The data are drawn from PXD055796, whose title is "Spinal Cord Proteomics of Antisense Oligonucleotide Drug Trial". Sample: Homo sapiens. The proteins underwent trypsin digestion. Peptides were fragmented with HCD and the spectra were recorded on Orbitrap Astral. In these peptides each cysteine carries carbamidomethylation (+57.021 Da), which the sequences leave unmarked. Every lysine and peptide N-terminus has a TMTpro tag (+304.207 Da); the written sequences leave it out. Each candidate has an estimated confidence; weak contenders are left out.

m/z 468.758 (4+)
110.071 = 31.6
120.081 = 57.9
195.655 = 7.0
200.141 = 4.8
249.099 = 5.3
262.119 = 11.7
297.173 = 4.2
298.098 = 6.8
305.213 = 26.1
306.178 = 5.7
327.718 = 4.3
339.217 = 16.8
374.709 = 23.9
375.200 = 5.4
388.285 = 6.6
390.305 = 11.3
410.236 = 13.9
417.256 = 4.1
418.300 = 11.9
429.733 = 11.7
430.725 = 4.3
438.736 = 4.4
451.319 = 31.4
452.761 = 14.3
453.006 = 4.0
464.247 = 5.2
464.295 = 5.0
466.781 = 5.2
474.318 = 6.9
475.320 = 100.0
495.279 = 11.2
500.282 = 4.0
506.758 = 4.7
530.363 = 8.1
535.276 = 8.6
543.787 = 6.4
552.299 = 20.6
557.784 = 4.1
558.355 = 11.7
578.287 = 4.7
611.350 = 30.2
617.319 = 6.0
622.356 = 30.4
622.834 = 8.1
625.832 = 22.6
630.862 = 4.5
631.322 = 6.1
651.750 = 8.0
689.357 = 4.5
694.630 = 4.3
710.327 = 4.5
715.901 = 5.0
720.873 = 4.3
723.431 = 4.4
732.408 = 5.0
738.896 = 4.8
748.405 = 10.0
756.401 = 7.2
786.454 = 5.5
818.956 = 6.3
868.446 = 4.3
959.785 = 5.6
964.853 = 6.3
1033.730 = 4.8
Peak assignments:
m/z 451.319: y1
m/z 611.350: y2
m/z 306.178: y2++
m/z 748.405: y3
m/z 374.709: y3++
m/z 438.736: y4++
m/z 495.279: y5++
m/z 552.299: y6++
m/z 625.832: y7++
m/z 418.300: b1
m/z 475.320: b2
m/z 622.356: b3
m/z 543.787: y6-NH3++
m/z 617.319: y7-NH3++
m/z 558.355: b3-CH4SO
m/z 390.305: a1
m/z 452.761: p-CH4SO++++
m/z 262.119: internal-FN
m/z 298.098: internal-HC
m/z 375.200: internal-FNI
m/z 110.071: imm H
m/z 120.081: imm F
m/z 305.213: intact tag
Suggested sequence: LGM[Oxidation]FNIQHCK
Confidence in the match: very strong, 99%
Bond coverage: 9 of 9; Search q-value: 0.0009; Species: Homo sapiens; Measured neutral mass: 1871.003 Da; Order not shown by the fragments: none